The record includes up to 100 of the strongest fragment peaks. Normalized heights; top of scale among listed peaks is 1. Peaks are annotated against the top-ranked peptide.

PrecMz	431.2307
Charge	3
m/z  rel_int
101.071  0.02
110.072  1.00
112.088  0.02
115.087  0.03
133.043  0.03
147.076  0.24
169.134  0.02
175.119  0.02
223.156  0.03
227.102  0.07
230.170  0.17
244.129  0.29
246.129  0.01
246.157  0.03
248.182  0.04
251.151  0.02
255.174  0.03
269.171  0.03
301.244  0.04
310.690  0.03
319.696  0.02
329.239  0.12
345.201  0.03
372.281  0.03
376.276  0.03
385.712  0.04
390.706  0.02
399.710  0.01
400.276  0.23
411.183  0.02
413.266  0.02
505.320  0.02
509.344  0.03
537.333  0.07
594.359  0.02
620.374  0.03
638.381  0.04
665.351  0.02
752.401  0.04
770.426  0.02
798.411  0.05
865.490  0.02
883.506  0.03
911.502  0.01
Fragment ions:
147.076 → y1
244.129 → y2
329.239 → b1
400.276 → b2
537.333 → b3
269.171 → b3(2+)
638.381 → b4
319.696 → b4(2+)
798.411 → b5
399.710 → b5(2+)
911.502 → b6
227.102 → y2-NH3
620.374 → b4-H2O
310.690 → b4-H2O(2+)
390.706 → b5-H2O(2+)
301.244 → a1
372.281 → a2
509.344 → a3
883.506 → a6
223.156 → LH-CO internal
251.151 → LH internal
411.183 → C[Carbamidomethyl]LH internal
101.071 → imm. Q
110.072 → imm. H
133.043 → imm. C(cam)
230.170 → whole tag
ID: [TMT6plex]-VAHTC[Carbamidomethyl]LHPQ
Confidence in the match: high
PTMs: a TMT 6/10/11-plex tag on the N-terminus and carbamidomethylation on C5
Formula: C53[13C]4H91N16[15N]O15S
Monoisotopic mass: 1290.6706 Da
Precursor mass error: -0.2 ppm
Share of listed intensity explained: 85%
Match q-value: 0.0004
From protein: Cyclin-T1 (CCNT1, O60563)
Location: 107-115
Taxon: Homo sapiens
Measured neutral mass: 1290.670 Da
Residues the ladder does not order: none

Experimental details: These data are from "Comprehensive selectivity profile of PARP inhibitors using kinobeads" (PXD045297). Derived from Homo sapiens. Lysate mix (HEK293, K-562, placenta, HepG2) incubated with kinobeads and inhibitor dose series (30 uM start, 5-fold dilution); TMT labelled, no offline fractionation, Orbitrap LC-MS/MS. The sample: material: lysate mix of HEK293, K-562, HepG2 cells and placenta; method: kinobeads pull-down, TMT labelled. The proteins underwent trypsin digestion.